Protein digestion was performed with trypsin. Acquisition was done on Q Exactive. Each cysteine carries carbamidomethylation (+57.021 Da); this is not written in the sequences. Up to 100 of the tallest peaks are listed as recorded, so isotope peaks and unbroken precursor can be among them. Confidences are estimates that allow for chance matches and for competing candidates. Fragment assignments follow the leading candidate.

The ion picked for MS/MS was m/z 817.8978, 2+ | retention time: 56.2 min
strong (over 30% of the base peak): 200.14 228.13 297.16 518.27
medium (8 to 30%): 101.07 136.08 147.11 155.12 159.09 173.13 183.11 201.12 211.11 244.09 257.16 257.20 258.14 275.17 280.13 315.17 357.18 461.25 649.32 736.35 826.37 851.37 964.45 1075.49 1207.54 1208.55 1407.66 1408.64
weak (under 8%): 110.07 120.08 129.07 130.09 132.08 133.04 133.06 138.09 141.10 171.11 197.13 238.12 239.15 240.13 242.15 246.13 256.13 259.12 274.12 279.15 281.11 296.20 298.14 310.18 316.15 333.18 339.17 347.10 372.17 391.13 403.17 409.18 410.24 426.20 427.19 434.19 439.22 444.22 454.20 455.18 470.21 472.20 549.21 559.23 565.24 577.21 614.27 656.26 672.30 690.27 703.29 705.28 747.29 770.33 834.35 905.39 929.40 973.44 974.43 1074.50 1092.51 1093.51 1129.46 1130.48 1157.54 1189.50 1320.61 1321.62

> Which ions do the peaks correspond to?
y1 at 147.11 | y2 at 275.17 | y3 at 461.25 | y4 at 518.27 | y5 at 649.32 | y6 at 736.35 | y7 at 851.37 | y8 at 964.45 | y9 at 1092.51 | y10 at 1207.54 | y12 at 1407.66 | b2 at 228.13 | y1-17 at 130.09 | y2-18 at 257.16 | y2-17 at 258.14 | y7-17 at 834.35 | y9-18 at 1074.50 | y9-17 at 1075.49 | b2-17 at 211.11 | b3-18 at 297.16 | b3-17 at 298.14 | b4-18 at 410.24 | a2 at 200.14 | LS-28 internal at 173.13 | LS-18 internal at 183.11 | LS internal at 201.12 | QL internal at 242.15 | SID internal at 316.15 | IDQ internal at 357.18 | GWQ internal at 372.17 | DSMG internal at 391.13 | DQLD internal at 472.20 | imm. Q at 101.07 | imm. W at 159.09

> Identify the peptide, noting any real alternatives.
NLSIDQLDSMGWQK
Estimated probability: 0.99
Likely also present: CLEYHPTNNYALFGLADCYK, charge 3, m/z 817.04; its peaks: b2 at 274.12 | y2 at 310.18 | b3 at 403.17 | y3 at 470.21 | b5 at 703.29 | y8 at 973.44